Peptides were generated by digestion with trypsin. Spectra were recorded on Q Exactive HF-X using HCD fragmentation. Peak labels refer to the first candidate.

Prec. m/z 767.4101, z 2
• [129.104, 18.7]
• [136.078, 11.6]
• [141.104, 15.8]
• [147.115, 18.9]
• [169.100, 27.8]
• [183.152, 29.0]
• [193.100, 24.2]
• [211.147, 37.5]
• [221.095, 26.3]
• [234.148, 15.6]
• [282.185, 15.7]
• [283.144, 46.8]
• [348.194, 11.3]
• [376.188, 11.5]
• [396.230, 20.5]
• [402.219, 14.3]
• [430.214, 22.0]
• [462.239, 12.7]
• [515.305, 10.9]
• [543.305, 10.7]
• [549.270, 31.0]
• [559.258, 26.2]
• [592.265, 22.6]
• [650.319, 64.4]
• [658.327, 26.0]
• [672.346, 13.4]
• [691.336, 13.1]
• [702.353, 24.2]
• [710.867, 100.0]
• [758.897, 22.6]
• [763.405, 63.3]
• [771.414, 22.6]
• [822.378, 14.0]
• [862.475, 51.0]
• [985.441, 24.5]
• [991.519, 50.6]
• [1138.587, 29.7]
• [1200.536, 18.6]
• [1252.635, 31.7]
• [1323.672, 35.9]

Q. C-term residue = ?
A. Lysine, written K.

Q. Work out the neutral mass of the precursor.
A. Applying (m/z − 1.00728) × 2 yields 1532.806 Da.

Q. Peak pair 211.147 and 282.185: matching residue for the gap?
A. The gap is 71.038, which matches alanine (A), residue mass 71.037.

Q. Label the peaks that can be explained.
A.
  147.115 y1
  234.148 y2
  348.194 y3
  462.239 y4
  549.270 y5
  650.319 y6
  763.405 y7
  862.475 y8
  991.519 y9
  1138.587 y10
  1252.635 y11
  1323.672 y12
  710.867 y13 2+
  211.147 b2
  282.185 b3
  396.230 b4
  543.305 b5
  672.346 b6
  771.414 b7
  129.104 y1-H2O
  702.353 y13-NH3 2+
  183.152 a2
  515.305 a5
  758.897 parent-NH3 2+
  141.104 int PA-CO
  169.100 int PA
  283.144 int PAN
  430.214 int PANF
  559.258 int PANFE
  658.327 int PANFEV

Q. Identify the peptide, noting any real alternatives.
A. IPANFEVITSNNSK
Posterior probability: 99%
Probable second peptide in the scan: GYLSQYMVTDNDK, charge 2, m/z 767.36; its peaks: b2 221.095, y3 376.188, y5 592.265, y6 691.336, y7 822.378, y8 985.441, y10 1200.536